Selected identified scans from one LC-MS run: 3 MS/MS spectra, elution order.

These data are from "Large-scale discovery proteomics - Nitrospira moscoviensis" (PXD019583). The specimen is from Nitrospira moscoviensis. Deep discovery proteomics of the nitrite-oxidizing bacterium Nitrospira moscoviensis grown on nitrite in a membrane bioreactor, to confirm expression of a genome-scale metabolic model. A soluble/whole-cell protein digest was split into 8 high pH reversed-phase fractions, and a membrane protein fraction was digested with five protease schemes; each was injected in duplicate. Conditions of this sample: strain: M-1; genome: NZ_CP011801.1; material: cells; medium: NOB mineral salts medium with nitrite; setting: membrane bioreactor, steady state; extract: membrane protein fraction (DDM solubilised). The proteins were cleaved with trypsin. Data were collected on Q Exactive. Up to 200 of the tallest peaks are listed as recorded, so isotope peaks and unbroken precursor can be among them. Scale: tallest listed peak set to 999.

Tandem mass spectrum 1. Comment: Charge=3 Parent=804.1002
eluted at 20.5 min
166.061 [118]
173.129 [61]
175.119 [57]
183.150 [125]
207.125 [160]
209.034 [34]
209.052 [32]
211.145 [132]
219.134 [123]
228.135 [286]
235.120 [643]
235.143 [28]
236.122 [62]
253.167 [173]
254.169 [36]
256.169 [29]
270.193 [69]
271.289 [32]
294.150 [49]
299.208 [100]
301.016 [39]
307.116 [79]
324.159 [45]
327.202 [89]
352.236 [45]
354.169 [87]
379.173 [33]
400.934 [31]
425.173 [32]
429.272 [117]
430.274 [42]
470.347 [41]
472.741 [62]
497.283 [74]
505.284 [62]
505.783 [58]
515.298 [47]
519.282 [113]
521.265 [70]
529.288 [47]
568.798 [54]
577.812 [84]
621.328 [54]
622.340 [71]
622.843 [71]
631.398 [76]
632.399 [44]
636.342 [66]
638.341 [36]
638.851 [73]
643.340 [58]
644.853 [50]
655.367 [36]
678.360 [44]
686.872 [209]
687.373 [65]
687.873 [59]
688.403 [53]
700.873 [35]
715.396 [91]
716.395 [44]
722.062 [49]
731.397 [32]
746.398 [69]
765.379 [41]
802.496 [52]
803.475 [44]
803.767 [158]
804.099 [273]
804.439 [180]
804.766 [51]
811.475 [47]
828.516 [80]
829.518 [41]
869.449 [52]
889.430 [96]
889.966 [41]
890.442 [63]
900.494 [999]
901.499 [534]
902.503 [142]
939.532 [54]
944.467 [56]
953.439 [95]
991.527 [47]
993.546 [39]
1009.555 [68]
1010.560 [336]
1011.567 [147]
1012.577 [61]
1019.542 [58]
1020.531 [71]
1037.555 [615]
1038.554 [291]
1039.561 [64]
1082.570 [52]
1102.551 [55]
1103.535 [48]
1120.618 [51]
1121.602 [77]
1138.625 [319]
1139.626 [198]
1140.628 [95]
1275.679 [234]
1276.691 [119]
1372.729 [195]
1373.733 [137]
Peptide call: LRVYVGPDHPHQAQRPEPISL selected as M+1
Estimated probability: 99%
Mods: none
Chemical formula: C108H169N33O30
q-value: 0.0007
Measured neutral mass: 2409.279 Da (M+1 peak)
Fragment annotation: 219.134 (y2), 429.272 (y4), 655.367 (y6), 811.475 (y7), 939.532 (y8), 1010.560 (y9), 1138.625 (y10), 1275.679 (y11), 638.341 (y11^2+), 1372.729 (y12), 686.872 (y12^2+), 889.966 (y16^2+), 270.193 (b2), 631.398 (b5), 688.403 (b6), 900.494 (b8), 1037.555 (b9), 519.282 (b9^2+), 636.342 (b11^2+), 993.546 (y9-NH3), 1120.618 (y10-H2O), 1121.602 (y10-NH3), 678.360 (y12-NH3^2+), 746.398 (y13-H2O^2+), 253.167 (b2-NH3), 352.236 (b3-NH3), 515.298 (b4-NH3), 1019.542 (b9-H2O), 1020.531 (b9-NH3), 869.449 (b15-NH3^2+), 1009.555 (a9), 803.767 (prec^3+), 183.150 (internal PI-CO), 207.125 (internal HP-CO), 211.145 (internal PI), 235.120 (internal HP), 324.159 (internal PEP), 236.122 (internal HP isotope), 254.169 (b2-NH3 isotope), 430.274 (y4 isotope), 632.399 (b5 isotope), 687.373 (y12^2+ isotope), 687.873 (y12^2+ 2nd isotope), 804.099 (prec^3+ isotope), 804.439 (prec^3+ 2nd isotope), 901.499 (b8 isotope), 902.503 (b8 2nd isotope), 1011.567 (y9 isotope), 1012.577 (y9 2nd isotope), 1038.554 (b9 isotope), 1039.561 (b9 2nd isotope), 1139.626 (y10 isotope), 1140.628 (y10 2nd isotope), 1276.691 (y11 isotope), 1373.733 (y12 isotope)

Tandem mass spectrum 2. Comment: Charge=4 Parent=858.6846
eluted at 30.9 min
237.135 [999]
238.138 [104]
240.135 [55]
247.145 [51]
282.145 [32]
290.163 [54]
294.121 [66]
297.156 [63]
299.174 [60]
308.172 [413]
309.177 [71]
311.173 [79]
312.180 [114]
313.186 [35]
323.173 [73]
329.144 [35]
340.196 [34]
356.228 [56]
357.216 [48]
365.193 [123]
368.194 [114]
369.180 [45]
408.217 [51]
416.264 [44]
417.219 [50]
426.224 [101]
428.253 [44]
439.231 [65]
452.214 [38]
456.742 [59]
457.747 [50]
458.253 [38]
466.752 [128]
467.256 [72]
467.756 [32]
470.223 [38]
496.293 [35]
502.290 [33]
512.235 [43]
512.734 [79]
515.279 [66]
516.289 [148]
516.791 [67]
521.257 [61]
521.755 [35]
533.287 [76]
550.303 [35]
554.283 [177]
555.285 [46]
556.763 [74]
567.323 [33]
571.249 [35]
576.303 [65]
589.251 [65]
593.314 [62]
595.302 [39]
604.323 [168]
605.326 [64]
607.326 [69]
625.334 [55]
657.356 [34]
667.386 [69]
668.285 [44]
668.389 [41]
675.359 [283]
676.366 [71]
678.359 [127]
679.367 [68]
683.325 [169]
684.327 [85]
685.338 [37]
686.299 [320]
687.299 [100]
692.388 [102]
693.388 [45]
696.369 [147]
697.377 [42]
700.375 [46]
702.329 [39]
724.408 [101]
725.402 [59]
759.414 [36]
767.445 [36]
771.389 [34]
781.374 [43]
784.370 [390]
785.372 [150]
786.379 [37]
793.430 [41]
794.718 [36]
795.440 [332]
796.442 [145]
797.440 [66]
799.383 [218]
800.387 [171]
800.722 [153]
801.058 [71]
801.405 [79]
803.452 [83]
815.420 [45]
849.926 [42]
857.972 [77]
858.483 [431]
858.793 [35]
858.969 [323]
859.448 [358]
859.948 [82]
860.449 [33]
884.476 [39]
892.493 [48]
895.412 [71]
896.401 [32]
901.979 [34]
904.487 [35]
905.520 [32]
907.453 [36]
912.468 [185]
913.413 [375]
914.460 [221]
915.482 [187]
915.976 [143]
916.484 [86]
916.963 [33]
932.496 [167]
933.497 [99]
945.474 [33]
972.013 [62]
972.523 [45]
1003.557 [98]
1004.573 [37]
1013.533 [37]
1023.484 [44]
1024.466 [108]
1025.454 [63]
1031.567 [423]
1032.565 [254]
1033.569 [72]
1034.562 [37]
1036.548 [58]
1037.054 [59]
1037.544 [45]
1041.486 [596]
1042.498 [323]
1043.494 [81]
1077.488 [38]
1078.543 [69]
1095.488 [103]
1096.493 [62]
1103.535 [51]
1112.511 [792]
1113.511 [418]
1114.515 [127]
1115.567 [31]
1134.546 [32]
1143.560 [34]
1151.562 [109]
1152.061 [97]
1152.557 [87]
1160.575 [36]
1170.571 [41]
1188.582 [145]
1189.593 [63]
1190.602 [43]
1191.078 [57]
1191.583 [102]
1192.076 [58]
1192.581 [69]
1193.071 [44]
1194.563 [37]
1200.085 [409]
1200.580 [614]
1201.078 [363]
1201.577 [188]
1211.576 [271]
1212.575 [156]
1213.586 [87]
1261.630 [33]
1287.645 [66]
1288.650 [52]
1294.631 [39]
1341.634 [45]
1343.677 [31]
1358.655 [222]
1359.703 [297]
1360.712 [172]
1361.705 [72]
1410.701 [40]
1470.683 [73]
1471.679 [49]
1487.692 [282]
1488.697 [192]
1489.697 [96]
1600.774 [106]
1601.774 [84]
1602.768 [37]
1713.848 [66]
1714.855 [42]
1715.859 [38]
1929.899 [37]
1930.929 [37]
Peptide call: VHAGPAAAKEVPPSSTTDLIEFVAQETEQNHR selected as M+2
Estimated probability: 99%
Mods: none
Chemical formula: C148H233N43O51
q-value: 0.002
Measured neutral mass: 3430.709 Da (M+2 peak)
Fragment annotation: 312.180 (y2), 426.224 (y3), 554.283 (y4), 683.325 (y5), 784.370 (y6), 913.413 (y7), 1041.486 (y8), 1112.511 (y9), 556.763 (y9^2+), 1211.576 (y10), 1358.655 (y11), 1487.692 (y12), 1600.774 (y13), 1713.848 (y14), 1929.899 (y16), 1151.562 (y20^2+), 1200.085 (y21^2+), 237.135 (b2), 308.172 (b3), 365.193 (b4), 533.287 (b6), 604.323 (b7), 675.359 (b8), 803.452 (b9), 932.496 (b10), 466.752 (b10^2+), 1031.567 (b11), 516.289 (b11^2+), 700.375 (b15^2+), 801.405 (b17^2+), 915.482 (b19^2+), 972.013 (b20^2+), 1036.548 (b21^2+), 895.412 (y7-H2O), 896.401 (y7-NH3), 1023.484 (y8-H2O), 1024.466 (y8-NH3), 512.235 (y8-H2O^2+), 512.734 (y8-NH3^2+), 1095.488 (y9-NH3), 1194.563 (y10-NH3), 1341.634 (y11-NH3), 1470.683 (y12-NH3), 1191.078 (y21-H2O^2+), 1191.583 (y21-NH3^2+), 290.163 (b3-H2O), 515.279 (b6-H2O), 657.356 (b8-H2O), 849.926 (b18-H2O^2+), 240.135 (internal PAA), 247.145 (internal FV), 282.145 (internal PPS), 297.156 (internal AGPA), 299.174 (internal VAQ), 311.173 (internal PAAA), 329.144 (internal AQE), 357.216 (internal KEV), 369.180 (internal PPSS), 428.253 (internal AKEV), 470.223 (internal PPSST), 589.251 (internal PSSTTD), 238.138 (b2 isotope), 309.177 (b3 isotope), 313.186 (y2 isotope), 467.256 (b10^2+ isotope), 467.756 (b10^2+ 2nd isotope), 516.791 (b11^2+ isotope), 555.285 (y4 isotope), 605.326 (b7 isotope), 676.366 (b8 isotope), 684.327 (y5 isotope), 785.372 (y6 isotope), 786.379 (y6 2nd isotope), 915.976 (b19^2+ isotope), 916.484 (b19^2+ 2nd isotope), 933.497 (b10 isotope), 972.523 (b20^2+ isotope), 1032.565 (b11 isotope), 1033.569 (b11 2nd isotope), 1037.054 (b21^2+ isotope), 1042.498 (y8 isotope), 1043.494 (y8 2nd isotope), 1096.493 (y9-NH3 isotope), 1113.511 (y9 isotope), 1114.515 (y9 2nd isotope), 1152.061 (y20^2+ isotope), 1152.557 (y20^2+ 2nd isotope), 1192.076 (y21-NH3^2+ isotope), 1192.581 (y21-NH3^2+ 2nd isotope), 1200.580 (y21^2+ isotope), 1201.078 (y21^2+ 2nd isotope), 1201.577 (y21^2+ 3rd isotope), 1212.575 (y10 isotope), 1213.586 (y10 2nd isotope), 1471.679 (y12-NH3 isotope), 1488.697 (y12 isotope), 1489.697 (y12 2nd isotope), 1601.774 (y13 isotope), 1602.768 (y13 2nd isotope), 1714.855 (y14 isotope), 1715.859 (y14 2nd isotope)

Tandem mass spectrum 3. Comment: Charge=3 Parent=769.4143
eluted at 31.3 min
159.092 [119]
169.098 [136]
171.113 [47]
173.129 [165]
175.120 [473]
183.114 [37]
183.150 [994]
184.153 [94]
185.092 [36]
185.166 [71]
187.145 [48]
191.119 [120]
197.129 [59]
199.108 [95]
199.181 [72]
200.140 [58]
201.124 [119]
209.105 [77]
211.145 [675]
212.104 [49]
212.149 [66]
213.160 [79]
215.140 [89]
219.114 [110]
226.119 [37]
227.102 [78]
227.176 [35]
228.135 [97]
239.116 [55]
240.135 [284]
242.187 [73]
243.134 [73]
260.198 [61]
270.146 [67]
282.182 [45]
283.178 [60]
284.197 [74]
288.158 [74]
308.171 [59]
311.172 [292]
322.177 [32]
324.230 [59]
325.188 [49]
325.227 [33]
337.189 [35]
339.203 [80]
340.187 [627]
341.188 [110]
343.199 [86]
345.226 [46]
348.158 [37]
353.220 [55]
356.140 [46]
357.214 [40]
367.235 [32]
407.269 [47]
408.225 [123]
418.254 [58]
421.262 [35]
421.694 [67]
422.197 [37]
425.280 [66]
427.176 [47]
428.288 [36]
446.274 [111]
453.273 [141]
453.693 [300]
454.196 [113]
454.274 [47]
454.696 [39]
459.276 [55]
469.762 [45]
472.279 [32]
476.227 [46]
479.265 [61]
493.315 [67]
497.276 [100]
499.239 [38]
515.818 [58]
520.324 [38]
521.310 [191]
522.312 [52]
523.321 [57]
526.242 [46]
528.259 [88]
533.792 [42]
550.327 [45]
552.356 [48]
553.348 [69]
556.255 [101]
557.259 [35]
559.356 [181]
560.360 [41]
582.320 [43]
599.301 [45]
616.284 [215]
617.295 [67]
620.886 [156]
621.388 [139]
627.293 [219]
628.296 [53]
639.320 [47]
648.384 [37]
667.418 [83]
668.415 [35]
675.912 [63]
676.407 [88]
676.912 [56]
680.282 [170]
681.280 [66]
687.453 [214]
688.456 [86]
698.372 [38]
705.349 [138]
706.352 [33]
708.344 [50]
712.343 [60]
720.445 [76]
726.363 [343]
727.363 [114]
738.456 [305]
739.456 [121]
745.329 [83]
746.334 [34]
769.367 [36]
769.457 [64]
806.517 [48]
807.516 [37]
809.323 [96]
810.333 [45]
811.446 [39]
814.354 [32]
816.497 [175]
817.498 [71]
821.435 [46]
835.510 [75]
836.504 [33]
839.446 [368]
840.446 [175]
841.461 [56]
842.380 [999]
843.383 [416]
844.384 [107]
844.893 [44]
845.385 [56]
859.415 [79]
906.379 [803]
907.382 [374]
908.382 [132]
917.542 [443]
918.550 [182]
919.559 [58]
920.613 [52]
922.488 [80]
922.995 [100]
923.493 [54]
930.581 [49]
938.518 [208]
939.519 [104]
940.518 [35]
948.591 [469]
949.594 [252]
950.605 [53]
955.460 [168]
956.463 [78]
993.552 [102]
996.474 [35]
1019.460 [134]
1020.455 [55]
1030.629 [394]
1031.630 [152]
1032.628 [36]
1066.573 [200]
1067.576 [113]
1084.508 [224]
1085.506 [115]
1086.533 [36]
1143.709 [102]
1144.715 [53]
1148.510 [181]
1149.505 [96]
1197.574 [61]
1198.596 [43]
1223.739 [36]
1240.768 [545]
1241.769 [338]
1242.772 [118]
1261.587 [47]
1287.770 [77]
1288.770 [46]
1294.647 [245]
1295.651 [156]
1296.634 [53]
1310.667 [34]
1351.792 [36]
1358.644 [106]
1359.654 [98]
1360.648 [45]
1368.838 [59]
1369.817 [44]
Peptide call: LKSVPAAAPIPIELPEGM[+15.9949]WDR
Estimated probability: 98%
Mods: oxidation on M18
Chemical formula: C105H168N26O30S
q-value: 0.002
Measured neutral mass: 2305.221 Da
Fragment annotation: 175.120 (y1), 476.227 (y3), 680.282 (y5), 809.323 (y6), 906.379 (y7), 453.693 (y7^2+), 1019.460 (y8), 1148.510 (y9), 1261.587 (y10), 1358.644 (y11), 242.187 (b2), 428.288 (b4), 667.418 (b7), 738.456 (b8), 835.510 (b9), 418.254 (b9^2+), 948.591 (b10), 523.321 (b11^2+), 1287.770 (b13), 1066.573 (b20^2+), 616.284 (y5-CH4SO), 745.329 (y6-CH4SO), 842.380 (y7-CH4SO), 421.694 (y7-CH4SO^2+), 955.460 (y8-CH4SO), 1084.508 (y9-CH4SO), 1294.647 (y11-CH4SO), 720.445 (b8-H2O), 930.581 (b10-H2O), 807.516 (a9), 240.135 (internal PAA), 282.182 (internal API), 311.172 (internal PAAA), 322.177 (internal PIE-H2O), 324.230 (internal IPI), 339.203 (internal VPAA), 340.187 (internal PIE), 353.220 (internal AAPI), 408.225 (internal PAAAP), 453.273 (internal IPIE), 521.310 (internal PAAAPI), 550.327 (internal PIPIE), 159.092 (imm. W), 341.188 (internal PIE isotope), 422.197 (y7-CH4SO^2+ isotope), 454.196 (y7^2+ isotope), 454.274 (internal IPIE isotope), 454.696 (y7^2+ 2nd isotope), 522.312 (internal PAAAPI isotope), 668.415 (b7 isotope), 681.280 (y5 isotope), 739.456 (b8 isotope), 746.334 (y6-CH4SO isotope), 810.333 (y6 isotope), 843.383 (y7-CH4SO isotope), 844.384 (y7-CH4SO 2nd isotope), 845.385 (y7-CH4SO 3rd isotope), 907.382 (y7 isotope), 908.382 (y7 2nd isotope), 949.594 (b10 isotope), 950.605 (b10 2nd isotope), 956.463 (y8-CH4SO isotope), 1020.455 (y8 isotope), 1085.506 (y9-CH4SO isotope), 1149.505 (y9 isotope), 1288.770 (b13 isotope), 1295.651 (y11-CH4SO isotope), 1359.654 (y11 isotope), 1360.648 (y11 2nd isotope)